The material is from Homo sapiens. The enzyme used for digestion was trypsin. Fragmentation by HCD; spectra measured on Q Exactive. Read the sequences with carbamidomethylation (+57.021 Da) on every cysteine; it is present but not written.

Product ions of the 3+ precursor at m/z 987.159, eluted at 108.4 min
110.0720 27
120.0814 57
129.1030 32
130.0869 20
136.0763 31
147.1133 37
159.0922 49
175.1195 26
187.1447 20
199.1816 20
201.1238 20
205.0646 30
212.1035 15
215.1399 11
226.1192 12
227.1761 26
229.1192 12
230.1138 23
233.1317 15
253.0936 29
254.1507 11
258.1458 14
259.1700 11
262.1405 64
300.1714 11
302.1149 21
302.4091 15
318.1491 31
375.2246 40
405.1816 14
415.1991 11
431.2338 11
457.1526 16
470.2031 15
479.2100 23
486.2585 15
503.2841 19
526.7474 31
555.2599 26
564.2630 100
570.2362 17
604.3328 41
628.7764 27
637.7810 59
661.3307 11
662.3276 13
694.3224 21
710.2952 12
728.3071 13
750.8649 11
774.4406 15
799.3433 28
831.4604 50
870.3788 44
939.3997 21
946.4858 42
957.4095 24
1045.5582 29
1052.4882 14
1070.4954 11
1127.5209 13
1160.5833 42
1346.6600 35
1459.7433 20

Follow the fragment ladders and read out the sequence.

The precursor at m/z 987.159, charge 3+, has a neutral mass of 2958.455 Da.

y series | from C-terminus | start H2O + H+ (19.018):
y1 147.1133: +128.0955 = K
y2 262.1405: +115.0272 = D
y3 375.2246: +113.0841 = L/I
y4 503.2841: +128.0595 = Q
y5 604.3328: +101.0487 = T
y7 774.4406: +170.1078 = perhaps A + V, or G + L/I (order unknown)
y8 831.4604: +57.0198 = G
y9 946.4858: +115.0254 = D
y10 1045.5582: +99.0724 = V
y11 1160.5833: +115.0251 = D
y12 1346.6600: +186.0767 = W
y13 1459.7433: +113.0833 = L/I
Subtract the last y ion from the whole peptide (MH+): 1499.72 = a gap (residues unknown)

b ions in order from the N-terminus, measured from a proton (1.007):
b2 253.0936: +252.0863 = perhaps D + H (order unknown)
b4 457.1526: +204.0590 = perhaps G + M(+15.99) (order unknown)
b5 570.2362: +113.0836 = L/I
b7 728.3071: +158.0709 = perhaps A + S, or G + T (order unknown)
b8 799.3433: +71.0362 = A
b9 870.3788: +71.0355 = A
b10 957.4095: +87.0307 = S
b11 1070.4954: +113.0859 = L/I
b12 1127.5209: +57.0255 = G

Across the two ladders, b 1127.5209 to the complement of y 1459.7433: 373.21 = a gap (residues unknown)

Reading, N- to C-terminus: <252.0863><204.0590>L<158.0709>AASLG<373.21>LWDVDG<170.1078>TQLDK (unresolved stretches are given as masses). L is written for L/I.

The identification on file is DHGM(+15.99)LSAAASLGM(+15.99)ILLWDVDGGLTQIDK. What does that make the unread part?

252.0863 Da is DH, whose residues add up to 252.086.
204.0590 Da is GM(+15.99), whose residues add up to 204.057.
158.0709 Da is SA, whose residues add up to 158.069.
373.21 Da is M(+15.99)IL, whose residues add up to 373.204.
170.1078 Da is GL, whose residues add up to 170.106.
The whole peptide comes to 2958.447 Da, against 2958.455 measured.

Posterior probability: 0.99
What each peak is: imm H at 110.0720 | y1-H2O at 129.1030 | y1-NH3 at 130.0869 | y1 at 147.1133 | imm W at 159.0922 | internal-LT-CO at 187.1447 | internal-IL-CO at 199.1816 | internal-LS at 201.1238 | internal-GM(+15.99) at 205.0646 | internal-TQ-H2O at 212.1035 | internal-LT at 215.1399 | internal-IL at 227.1761 | internal-ID at 229.1192 | internal-TQ at 230.1138 | b2 at 253.0936 | internal-SLG at 258.1458 | y2 at 262.1405 | internal-LW at 300.1714 | internal-WD at 302.1149 | internal-GM(+15.99)L at 318.1491 | y3 at 375.2246 | internal-GM(+15.99)LS at 405.1816 | internal-LWD at 415.1991 | internal-LGM(+15.99)I at 431.2338 | b4 at 457.1526 | b10-H2O²⁺ at 470.2031 | b10²⁺ at 479.2100 | y4-NH3 at 486.2585 | y4 at 503.2841 | b11-H2O²⁺ at 526.7474 | b12-H2O²⁺ at 555.2599 | b12²⁺ at 564.2630 | b5 at 570.2362 | y5 at 604.3328 | b13-H2O²⁺ at 628.7764 | b13²⁺ at 637.7810 | b14²⁺ at 694.3224 | b7-H2O at 710.2952 | b7 at 728.3071 | b15²⁺ at 750.8649 | y7 at 774.4406 | b8 at 799.3433 | y8 at 831.4604 | b9 at 870.3788 | b10-H2O at 939.3997 | y9 at 946.4858 | b10 at 957.4095 | y10 at 1045.5582 | b11-H2O at 1052.4882 | b11 at 1070.4954 | b12 at 1127.5209 | y11 at 1160.5833 | y12 at 1346.6600 | y13 at 1459.7433